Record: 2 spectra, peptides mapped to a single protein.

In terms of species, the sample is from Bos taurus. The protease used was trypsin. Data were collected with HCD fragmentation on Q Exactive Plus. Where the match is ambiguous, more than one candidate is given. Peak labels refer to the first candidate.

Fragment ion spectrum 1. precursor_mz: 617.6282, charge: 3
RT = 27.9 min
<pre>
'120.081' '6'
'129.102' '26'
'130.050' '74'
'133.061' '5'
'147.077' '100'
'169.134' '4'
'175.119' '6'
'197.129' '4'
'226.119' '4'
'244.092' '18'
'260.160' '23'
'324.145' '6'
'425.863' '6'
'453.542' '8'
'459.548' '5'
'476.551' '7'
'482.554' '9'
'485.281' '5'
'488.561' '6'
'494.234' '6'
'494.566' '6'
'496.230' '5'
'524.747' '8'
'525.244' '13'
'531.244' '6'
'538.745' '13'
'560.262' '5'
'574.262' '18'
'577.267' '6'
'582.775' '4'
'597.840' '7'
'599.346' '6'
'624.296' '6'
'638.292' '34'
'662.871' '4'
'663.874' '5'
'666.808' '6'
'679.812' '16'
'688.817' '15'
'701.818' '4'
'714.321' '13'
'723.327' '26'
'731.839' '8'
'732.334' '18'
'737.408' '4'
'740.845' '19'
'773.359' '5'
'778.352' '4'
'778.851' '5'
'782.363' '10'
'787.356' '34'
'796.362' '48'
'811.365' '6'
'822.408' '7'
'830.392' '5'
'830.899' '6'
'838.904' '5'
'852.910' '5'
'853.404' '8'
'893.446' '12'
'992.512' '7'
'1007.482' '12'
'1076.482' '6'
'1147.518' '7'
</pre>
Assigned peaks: {"147.077": "y1 +Q", "260.160": "y2 +I", "324.145": "b2 +HW", "1076.482": "b8", "538.745": "b8²⁺", "1147.518": "b9 +A", "574.262": "b9²⁺", "638.292": "b10²⁺ +Q", "688.817": "b11²⁺ +T", "732.334": "b12²⁺ +S", "796.362": "b13²⁺ +Q", "852.910": "b14²⁺ +I", "130.050": "y1-NH3", "679.812": "b11-H2O²⁺", "723.327": "b12-H2O²⁺", "787.356": "b13-H2O²⁺", "853.404": "b14²⁺ 13C"}
Proposed sequence: HWREWGSHAQTSQIQ
Est. probability: 0.99
Alternative assignments: none in contention

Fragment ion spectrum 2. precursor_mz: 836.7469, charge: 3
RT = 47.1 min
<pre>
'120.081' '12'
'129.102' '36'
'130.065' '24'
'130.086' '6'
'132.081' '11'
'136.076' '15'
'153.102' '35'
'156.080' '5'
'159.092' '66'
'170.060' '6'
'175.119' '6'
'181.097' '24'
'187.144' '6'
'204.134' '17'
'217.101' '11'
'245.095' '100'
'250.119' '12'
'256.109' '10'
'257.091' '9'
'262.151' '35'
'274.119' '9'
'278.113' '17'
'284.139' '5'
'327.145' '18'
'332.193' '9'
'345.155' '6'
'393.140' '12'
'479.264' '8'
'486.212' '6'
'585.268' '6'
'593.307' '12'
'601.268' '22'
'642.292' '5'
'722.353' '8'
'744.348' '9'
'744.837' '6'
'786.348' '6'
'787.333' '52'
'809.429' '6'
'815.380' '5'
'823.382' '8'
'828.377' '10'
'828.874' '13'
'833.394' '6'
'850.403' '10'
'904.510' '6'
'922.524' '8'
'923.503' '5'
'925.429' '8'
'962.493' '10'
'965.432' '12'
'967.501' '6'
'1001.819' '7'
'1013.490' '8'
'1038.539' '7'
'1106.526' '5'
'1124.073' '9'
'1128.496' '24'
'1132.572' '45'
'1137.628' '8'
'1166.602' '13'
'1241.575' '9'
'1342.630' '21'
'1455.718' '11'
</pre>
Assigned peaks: {"204.134": "y2 +GK", "332.193": "y3 +Q", "479.264": "y4 +F", "593.307": "y5 +N", "722.353": "y6 +E", "850.403": "y7 +Q", "965.432": "y8 +D", "1128.496": "y9 +Y", "1241.575": "y10 +I", "1342.630": "y11 +T", "1455.718": "y12 +I", "962.493": "y16²⁺", "1132.572": "y20²⁺", "245.095": "b2 +PM[Oxidation]", "585.268": "b6", "642.292": "b7 +G", "925.429": "b9 +PW", "1166.602": "b11 +KI", "129.102": "y1-H2O", "130.086": "y1-NH3", "1124.073": "y20-NH3²⁺", "181.097": "b2-CH4SO", "217.101": "a2", "284.139": "int PW", "120.081": "imm(F)", "136.076": "imm(Y)", "159.092": "imm(W)"}
Proposed sequence: PM[Oxidation]PGSVGPWKITIYDQENFQGK
Est. probability: 0.95
Alternative assignments: P[Oxidation]MPGSVGPWKITIYDQENFQGK [0.05]

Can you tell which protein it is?
Beta-crystallin A3 (CRYBA1, P11843).

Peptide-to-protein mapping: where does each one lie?
PMPGSVGPWKITIYDQENFQGK (23-44), HWREWGSHAQTSQIQ (194-208).

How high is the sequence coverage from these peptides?
17% of the sequence (37 out of 215 residues).